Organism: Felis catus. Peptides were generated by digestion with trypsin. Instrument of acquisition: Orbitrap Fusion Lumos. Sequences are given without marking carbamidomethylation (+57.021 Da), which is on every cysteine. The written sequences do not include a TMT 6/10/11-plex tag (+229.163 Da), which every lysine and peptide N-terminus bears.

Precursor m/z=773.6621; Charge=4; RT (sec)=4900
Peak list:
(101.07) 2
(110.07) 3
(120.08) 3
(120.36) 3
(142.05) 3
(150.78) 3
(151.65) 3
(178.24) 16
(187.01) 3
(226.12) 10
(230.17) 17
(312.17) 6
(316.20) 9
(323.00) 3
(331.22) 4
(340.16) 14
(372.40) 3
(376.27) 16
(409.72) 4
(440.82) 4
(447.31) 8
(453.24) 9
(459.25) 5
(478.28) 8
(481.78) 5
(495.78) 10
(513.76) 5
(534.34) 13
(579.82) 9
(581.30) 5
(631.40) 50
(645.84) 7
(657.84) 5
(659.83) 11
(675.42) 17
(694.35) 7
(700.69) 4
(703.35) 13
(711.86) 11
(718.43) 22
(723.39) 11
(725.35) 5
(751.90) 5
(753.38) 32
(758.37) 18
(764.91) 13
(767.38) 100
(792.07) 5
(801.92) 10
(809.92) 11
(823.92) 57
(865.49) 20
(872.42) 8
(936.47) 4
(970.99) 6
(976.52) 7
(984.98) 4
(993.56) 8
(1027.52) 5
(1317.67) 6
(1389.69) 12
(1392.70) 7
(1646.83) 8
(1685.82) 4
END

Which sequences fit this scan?
1. KENCPACSQLPQNIQFSPSAK [0.99]

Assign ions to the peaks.
767.38 (b9(2+)), 823.92 (b10(2+)), 631.40 (y4), 718.43 (y5), 865.49 (y6), 758.37 (b9-18(2+)), 230.17 (intact tag), 376.27 (y1), 340.16 (int PQN), 703.35 (b8(2+)), 534.34 (y3), 659.83 (b7(2+)), 723.39 (y11(2+)), 495.78 (b4(2+)), 226.12 (int PQ), 453.24 (int LPQN), 579.82 (b6(2+)), 316.20 (y4(2+)), 447.31 (y2), 993.56 (y7), 1646.83 (b10), 694.35 (b8-18(2+)), 976.52 (y7-17), 581.30 (int PQNIQ), 984.98 (b13-17(2+)), 936.47 (b12(2+)), 120.08 (imm(F)), 101.07 (imm(Q))

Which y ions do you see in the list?
y1, y2, y3, y4, y5, y6, y7 and y11.

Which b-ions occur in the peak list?
b4, b6, b7, b8, b9, b10 and b12.

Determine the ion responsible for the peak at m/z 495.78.
Ion b4(2+) is the peak at m/z 495.78: the first 4 residues (KENC), charge 2+.

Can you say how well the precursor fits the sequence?
Error in ppm: -0.2 (calculated m/z 773.6623).